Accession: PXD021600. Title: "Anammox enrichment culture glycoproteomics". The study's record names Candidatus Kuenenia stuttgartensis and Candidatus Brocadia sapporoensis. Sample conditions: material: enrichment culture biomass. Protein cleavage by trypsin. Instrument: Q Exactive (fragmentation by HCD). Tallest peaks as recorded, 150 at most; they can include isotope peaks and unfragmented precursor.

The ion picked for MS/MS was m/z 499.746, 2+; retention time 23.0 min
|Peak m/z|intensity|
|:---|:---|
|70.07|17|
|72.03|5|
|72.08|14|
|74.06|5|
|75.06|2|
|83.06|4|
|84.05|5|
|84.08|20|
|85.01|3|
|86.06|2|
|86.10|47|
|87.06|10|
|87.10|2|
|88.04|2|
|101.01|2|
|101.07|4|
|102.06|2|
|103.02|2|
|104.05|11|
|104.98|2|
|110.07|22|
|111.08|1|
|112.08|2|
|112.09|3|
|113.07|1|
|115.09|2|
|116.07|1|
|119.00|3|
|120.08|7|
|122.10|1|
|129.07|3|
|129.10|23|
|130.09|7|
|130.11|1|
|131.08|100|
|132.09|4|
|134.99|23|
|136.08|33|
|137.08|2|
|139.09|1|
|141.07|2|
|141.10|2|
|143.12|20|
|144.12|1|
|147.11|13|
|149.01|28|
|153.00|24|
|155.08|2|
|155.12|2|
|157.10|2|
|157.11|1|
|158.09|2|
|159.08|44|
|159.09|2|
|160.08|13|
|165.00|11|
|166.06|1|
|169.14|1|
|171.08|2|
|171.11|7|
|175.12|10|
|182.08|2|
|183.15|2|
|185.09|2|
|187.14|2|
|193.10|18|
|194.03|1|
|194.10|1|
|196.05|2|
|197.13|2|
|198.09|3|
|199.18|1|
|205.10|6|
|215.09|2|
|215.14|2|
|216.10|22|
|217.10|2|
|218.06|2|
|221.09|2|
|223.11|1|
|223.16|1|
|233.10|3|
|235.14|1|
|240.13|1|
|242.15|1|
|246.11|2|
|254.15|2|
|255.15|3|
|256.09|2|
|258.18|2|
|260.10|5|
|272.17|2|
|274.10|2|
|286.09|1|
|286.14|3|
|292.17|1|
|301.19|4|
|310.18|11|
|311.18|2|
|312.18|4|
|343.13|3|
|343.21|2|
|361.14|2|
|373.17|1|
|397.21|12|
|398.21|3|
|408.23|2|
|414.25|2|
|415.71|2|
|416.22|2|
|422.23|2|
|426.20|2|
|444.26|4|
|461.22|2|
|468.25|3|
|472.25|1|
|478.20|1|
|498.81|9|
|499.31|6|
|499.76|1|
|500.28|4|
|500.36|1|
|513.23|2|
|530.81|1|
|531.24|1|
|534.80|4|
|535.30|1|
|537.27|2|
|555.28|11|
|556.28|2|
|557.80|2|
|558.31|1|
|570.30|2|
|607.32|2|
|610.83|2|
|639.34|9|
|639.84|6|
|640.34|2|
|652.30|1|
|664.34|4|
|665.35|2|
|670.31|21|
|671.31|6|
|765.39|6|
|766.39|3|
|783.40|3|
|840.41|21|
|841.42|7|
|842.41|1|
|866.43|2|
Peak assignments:
147.11 → y1
310.18 → y2
397.21 → y3
468.25 → y4
555.28 → y5
670.31 → y6
783.40 → y7
840.41 → y8
159.08 → b2
216.10 → b3
531.24 → b6
129.10 → y1-H2O
130.09 → y1-NH3
292.17 → y2-H2O
537.27 → y5-H2O
652.30 → y6-H2O
141.07 → b2-H2O
198.09 → b3-H2O
426.20 → b5-H2O
513.23 → b6-H2O
131.08 → a2
101.07 → internal AG-CO
129.07 → internal AG
143.12 → internal GL-CO
171.11 → internal GL
242.15 → internal AGL
246.11 → internal SAS
286.14 → internal GLD
361.14 → internal DSAS
373.17 → internal GLDS
84.08 → imm. K-NH3
86.10 → imm. L/I
88.04 → imm. D
136.08 → imm. Y
87.10 → imm. L/I 13C
130.11 → y1-H2O 13C
132.09 → a2 13C
137.08 → imm. Y 13C
144.12 → internal GL-CO 13C
160.08 → b2 13C
217.10 → b3 13C
311.18 → y2 13C
398.21 → y3 13C
556.28 → y5 13C
671.31 → y6 13C
841.42 → y8 13C
Candidates, best first:
- SAGLDSASYK (confidence 0.99)
Modified residues: none
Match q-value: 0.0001
Neutral mass: 997.477 Da
Residues the ladder does not order: S1-A2